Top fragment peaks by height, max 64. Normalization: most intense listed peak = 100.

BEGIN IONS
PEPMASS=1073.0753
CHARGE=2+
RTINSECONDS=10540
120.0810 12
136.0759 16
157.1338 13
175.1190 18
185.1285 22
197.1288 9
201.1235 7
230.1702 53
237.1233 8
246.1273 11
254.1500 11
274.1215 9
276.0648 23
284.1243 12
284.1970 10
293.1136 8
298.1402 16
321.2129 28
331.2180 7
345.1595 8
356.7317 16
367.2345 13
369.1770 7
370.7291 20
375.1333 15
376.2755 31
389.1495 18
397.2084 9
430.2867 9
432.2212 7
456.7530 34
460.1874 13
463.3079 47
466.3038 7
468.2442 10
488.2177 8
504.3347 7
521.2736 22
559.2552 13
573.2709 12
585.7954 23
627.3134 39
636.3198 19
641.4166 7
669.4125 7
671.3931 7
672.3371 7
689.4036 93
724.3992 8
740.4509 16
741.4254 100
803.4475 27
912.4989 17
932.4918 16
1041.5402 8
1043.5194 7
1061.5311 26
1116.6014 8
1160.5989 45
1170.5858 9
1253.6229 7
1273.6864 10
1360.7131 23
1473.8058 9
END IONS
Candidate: AIVDC[+57.0215]IISIVEENPESK[+229.1629] - 0.90
Molecular formula: C90[13C]4H158N21[15N]O32S
Monoisotopic mass: 2144.1238 Da
Mass error: +5.7 ppm
Intensity explained: 43%
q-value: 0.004
Protein: Coatomer subunit gamma-2 (COPG2, Q9UBF2)
Organism: Homo sapiens
Precursor neutral mass: 2144.136 Da
Order not shown by the fragments: A1-I2, D4-C5, P14-E15
Marked peaks: 689.40 = y4 | 230.17 = intact tag | 463.31 = y2 | 1160.60 = y8 | 376.28 = y1 | 803.45 = y5 | 1061.53 = y7 | 1360.71 = y10 | 185.13 = b2 | 389.15 = int. DC[+57.0215]I | 932.49 = y6 | 375.13 = int. VDC[+57.0215] | 157.13 = a2 | 559.26 = b5 | 284.20 = b3 | 1273.69 = y9 | 1473.81 = y11 | 488.22 = int. IVDC[+57.0215] | 1043.52 = y7-H2O | 672.34 = b6 | 671.39 = y4-H2O

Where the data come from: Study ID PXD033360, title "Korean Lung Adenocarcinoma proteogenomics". Derived from Homo sapiens. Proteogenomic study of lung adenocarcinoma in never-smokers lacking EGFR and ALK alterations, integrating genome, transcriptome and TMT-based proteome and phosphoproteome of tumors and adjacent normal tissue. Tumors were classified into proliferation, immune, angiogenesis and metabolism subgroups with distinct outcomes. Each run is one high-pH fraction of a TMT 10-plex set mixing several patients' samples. Conditions of this sample: material: lung tissue; clinical group: never-smoker lung adenocarcinoma without EGFR or ALK alteration; extract: tryptic peptides, high-pH reversed-phase fraction, global proteome; fraction: 2. Proteins were subjected to digestion with trypsin. Instrument: Q Exactive, HCD.